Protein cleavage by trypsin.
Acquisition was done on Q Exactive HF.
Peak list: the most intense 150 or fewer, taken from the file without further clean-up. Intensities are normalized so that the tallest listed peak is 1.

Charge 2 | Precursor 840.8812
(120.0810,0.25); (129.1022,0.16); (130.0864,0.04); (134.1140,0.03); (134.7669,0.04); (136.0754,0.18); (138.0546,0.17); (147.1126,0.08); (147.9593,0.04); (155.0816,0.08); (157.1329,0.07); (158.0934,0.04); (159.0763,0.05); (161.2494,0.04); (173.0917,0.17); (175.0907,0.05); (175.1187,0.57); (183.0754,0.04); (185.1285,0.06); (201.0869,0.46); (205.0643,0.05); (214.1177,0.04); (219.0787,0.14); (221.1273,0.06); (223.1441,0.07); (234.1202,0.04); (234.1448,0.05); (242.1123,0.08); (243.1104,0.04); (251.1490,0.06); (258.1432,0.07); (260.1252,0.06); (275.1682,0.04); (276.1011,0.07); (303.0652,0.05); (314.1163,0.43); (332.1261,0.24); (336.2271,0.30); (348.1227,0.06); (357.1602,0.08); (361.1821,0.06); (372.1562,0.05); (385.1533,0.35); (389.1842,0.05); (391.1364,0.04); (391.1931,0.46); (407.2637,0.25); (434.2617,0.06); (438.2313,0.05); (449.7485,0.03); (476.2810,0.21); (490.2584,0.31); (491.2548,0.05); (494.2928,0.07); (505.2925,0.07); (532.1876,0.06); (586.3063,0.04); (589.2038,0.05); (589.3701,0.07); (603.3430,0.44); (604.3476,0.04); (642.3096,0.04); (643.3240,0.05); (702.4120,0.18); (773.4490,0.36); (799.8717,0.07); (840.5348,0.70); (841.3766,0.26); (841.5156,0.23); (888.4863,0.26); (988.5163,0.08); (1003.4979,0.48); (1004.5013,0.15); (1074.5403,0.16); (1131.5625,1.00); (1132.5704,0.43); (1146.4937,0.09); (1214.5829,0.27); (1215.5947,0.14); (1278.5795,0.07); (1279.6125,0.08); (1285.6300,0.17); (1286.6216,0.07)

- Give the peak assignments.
  175.1187 (y1+ +R) | 391.1931 (y3+ +TD) | 490.2584 (y4+ +V) | 603.3430 (y5+ +L) | 702.4120 (y6+ +V) | 773.4490 (y7+ +A) | 888.4863 (y8+ +D) | 1003.4979 (y9+ +D) | 1074.5403 (y10+ +A) | 1131.5625 (y11+ +G) | 1278.5795 (y12+ +M[Oxidation]) | 201.0869 (b2+ +EA) | 332.1261 (b3+ +M) | 158.0934 (y1-NH3+) | 1214.5829 (y12-CH4SO+) | 1285.6300 (y13-CH4SO+) | 183.0754 (b2-H2O+) | 314.1163 (b3-H2O+) | 385.1533 (b4-H2O+) | 532.1876 (b5-H2O+) | 589.2038 (b6-H2O+) | 173.0917 (a2+) | 205.0643 (internal M[Oxidation]G) | 219.0787 (internal AM[Oxidation]) | 276.1011 (internal AM[Oxidation]G) | 491.2548 (y4+ isotope) | 604.3476 (y5+ isotope) | 1004.5013 (y9+ isotope) | 1132.5704 (y11+ isotope) | 1215.5947 (y12-CH4SO+ isotope) | 1286.6216 (y13-CH4SO+ isotope)

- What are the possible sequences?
  1) EAMAM[Oxidation]GADDAVLVTDR (confidence 99%)

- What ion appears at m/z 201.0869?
  You are looking at b2+ at m/z 201.0869, which corresponds to the first 2 residues (EA), charge 1+.

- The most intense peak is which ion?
  Assignment for m/z 1131.5625: y11+, i.e. the last 11 residues (GADDAVLVTDR), charge 1+.

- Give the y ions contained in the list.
  y1, y3, y4, y5, y6, y7, y8, y9, y10, y11 and y12.

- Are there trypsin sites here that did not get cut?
  Count: 0.